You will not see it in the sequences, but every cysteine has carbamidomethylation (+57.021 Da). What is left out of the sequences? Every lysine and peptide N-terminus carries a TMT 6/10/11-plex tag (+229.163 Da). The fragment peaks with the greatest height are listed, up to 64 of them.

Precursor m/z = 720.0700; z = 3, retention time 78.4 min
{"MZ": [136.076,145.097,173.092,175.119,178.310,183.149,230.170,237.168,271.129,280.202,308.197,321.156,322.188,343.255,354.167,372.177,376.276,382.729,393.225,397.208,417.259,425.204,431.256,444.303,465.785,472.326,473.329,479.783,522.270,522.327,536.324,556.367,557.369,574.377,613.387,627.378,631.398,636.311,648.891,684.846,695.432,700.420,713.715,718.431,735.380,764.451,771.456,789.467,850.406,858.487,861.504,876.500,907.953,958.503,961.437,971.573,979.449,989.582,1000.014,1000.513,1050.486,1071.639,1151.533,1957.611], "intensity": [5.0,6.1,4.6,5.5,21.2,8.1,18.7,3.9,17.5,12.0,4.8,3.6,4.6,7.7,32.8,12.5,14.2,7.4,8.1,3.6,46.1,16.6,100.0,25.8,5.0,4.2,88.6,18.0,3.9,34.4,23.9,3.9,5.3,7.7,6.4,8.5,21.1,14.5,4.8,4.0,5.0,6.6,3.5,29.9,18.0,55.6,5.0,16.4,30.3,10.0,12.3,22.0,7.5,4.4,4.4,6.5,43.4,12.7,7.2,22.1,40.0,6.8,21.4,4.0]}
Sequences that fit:
1. LTPPGS(+79.97)PPILSASGTPK - near certain
Mods: phosphorylation on S6
Monoisotopic mass: 2157.1852 Da
Explained intensity: 38%
Bonds covered: 12 of 16
Residues whose order the peaks leave open: P3-G5, P7-I9
Peak identities:
230.170  tag ion
237.168  y2^2
308.197  int. PPI
343.255  b1
376.276  y1
444.303  b2
473.329  y2
556.367  y3-H2O
574.377  y3
613.387  y4-H2O
631.398  y4
648.891  y11^2
695.432  b5
700.420  y5-H2O
718.431  y5
764.451  b6-H3PO4
771.456  y6-H2O
789.467  y6
858.487  y7-H2O
861.504  b7-H3PO4
876.500  y7
971.573  y8-H2O
989.582  y8
1071.639  b9-H3PO4

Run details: The specimen is from Arabidopsis thaliana. Recorded for this sample: strain: Col-4; material: seedlings; genotype: wild type; medium: half-strength Murashige and Skoog, 1% sucrose, agar; fraction: 5. For digestion, trypsin was used. These are HCD spectra acquired on Orbitrap Fusion Lumos.